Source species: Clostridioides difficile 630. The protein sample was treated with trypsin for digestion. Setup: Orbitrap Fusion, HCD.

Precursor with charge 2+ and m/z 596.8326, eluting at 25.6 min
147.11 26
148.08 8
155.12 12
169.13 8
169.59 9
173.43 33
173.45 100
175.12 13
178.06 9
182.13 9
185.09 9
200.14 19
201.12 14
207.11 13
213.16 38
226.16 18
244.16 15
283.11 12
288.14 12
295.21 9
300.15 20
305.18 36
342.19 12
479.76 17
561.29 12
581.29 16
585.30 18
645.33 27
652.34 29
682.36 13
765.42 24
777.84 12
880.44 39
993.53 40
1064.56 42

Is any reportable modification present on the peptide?
No modifications to list.

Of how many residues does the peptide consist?
Residues: 11.

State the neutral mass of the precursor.
M = (m/z − 1.00728) × 2 = 1191.651 Da.

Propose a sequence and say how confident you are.
- KAIDLAFESAK (firm)

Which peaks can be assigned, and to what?
y1 147.11
y3 305.18
y5 581.29
y6 652.34
y7 765.42
y8 880.44
y9 993.53
y10 1064.56
b2 200.14
y2-NH3 201.12
b2-H2O 182.13
b3-H2O 295.21
int AID 300.15

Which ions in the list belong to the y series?
y1, y3, y5, y6, y7, y8, y9 and y10.

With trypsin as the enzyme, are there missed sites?
The sequence shows 1: after K1.

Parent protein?
Class III stress response-related ATPase, AAA+ superfamily (clpC, Q18CA9), residues 12 to 22.

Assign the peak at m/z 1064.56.
m/z: 1064.56 | Ion: y10 | Description: the last 10 residues (AIDLAFESAK), charge 1+